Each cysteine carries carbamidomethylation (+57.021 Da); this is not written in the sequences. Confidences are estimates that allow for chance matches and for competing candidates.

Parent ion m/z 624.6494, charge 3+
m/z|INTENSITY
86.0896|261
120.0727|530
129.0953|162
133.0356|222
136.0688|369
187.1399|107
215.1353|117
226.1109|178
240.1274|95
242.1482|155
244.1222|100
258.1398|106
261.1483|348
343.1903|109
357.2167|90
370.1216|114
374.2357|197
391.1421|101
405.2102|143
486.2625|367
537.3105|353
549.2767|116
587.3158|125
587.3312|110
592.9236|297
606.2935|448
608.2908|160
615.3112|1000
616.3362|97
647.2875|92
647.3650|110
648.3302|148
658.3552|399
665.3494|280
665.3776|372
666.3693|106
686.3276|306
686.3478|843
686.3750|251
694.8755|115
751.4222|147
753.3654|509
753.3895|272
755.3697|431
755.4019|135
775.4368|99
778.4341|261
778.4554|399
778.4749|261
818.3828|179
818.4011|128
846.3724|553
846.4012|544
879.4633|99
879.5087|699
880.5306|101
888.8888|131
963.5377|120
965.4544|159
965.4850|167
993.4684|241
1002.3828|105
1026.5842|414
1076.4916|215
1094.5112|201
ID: RSIEEACFTLQYLNK [near certain, 99%]
PTMs: only the fixed ones
Chemical formula: C82H130N22O26S
Monoisotopic mass: 1870.9247 Da
Precursor error: +0.9 ppm
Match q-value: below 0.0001
Species: Homo sapiens
Precursor neutral mass: 1870.926 Da
Order not fixed by the main ion series: R1-E4, L13-K15
Annotated peaks: 357.2167 y3-NH3, 374.2357 y3, 486.2625 b4, 537.3105 y4, 587.3158 a5, 615.3112 b5, 648.3302 y5-NH3, 658.3552 a6, 665.3494 y5, 686.3478 b6, 778.4554 y6, 818.3828 a7, 846.3724 b7, 879.5087 y7, 1076.4916 b9-H2O, 1094.5112 b9

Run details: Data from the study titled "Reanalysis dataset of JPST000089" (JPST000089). Species: Homo sapiens. Sample conditions: strain: TIG-120; material: dermal fibroblast cells. Digestion: trypsin. Mass spectrometer: TripleTOF 5600.